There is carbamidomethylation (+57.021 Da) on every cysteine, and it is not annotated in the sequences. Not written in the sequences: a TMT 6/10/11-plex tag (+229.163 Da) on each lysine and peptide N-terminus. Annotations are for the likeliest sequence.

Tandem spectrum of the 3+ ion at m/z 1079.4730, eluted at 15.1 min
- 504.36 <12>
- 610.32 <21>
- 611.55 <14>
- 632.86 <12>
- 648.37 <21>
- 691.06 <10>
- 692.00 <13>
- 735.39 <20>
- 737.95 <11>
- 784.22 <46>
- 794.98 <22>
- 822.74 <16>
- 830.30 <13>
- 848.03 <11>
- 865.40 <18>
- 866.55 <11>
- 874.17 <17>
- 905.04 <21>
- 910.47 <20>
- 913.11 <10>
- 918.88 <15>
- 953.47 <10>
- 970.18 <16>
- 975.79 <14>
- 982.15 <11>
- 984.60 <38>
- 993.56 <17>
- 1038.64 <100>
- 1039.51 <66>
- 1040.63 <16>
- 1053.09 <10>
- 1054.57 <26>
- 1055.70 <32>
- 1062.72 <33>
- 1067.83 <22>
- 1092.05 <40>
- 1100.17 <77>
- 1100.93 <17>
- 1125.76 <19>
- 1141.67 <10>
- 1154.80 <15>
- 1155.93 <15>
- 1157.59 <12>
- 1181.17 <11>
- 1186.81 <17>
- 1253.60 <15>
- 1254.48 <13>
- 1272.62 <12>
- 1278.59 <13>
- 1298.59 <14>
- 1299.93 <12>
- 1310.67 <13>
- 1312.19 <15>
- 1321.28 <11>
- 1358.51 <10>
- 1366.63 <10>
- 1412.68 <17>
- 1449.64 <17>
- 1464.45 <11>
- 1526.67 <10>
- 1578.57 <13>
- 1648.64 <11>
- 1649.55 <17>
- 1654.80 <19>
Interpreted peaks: {"648.37": "y7", "735.39": "y8 +S", "913.11": "y17(2+)", "970.18": "y18(2+) +N", "1100.17": "y20(2+) +PY", "910.47": "b6", "1038.64": "b7 +Q", "1298.59": "b9 +PY", "1412.68": "b10 +N", "1526.67": "b11 +N", "1654.80": "b12 +Q", "984.60": "b15(2+) +GQQ", "504.36": "y5 or a3", "1039.51": "b7 isotope"}
Peptide call: QSSYSQQPYNNQGQQQNM(+31.99)ESSGSQGGR
Reliability: toss-up

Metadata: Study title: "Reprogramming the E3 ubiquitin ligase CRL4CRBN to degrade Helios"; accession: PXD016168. The sample is from Homo sapiens. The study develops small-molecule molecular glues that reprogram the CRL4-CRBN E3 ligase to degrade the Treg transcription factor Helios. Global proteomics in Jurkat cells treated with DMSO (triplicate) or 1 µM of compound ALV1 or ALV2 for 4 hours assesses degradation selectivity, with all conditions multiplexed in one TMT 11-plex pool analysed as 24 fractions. Recorded for this sample: run type: fraction series; strain: Jurkat; material: cells; health: T-cell acute lymphoblastic leukemia cell line; time: 4 hours; tmt channels: vehicle (DMSO) x3, ALV1 1 µM, ALV2 1 µM; fraction: 12. Proteins were cut into peptides with trypsin. The peptide ions were fragmented by CID; the mass spectrometer was Orbitrap Fusion Lumos. Fragment masses are of low resolution, good to about 0.5 m/z.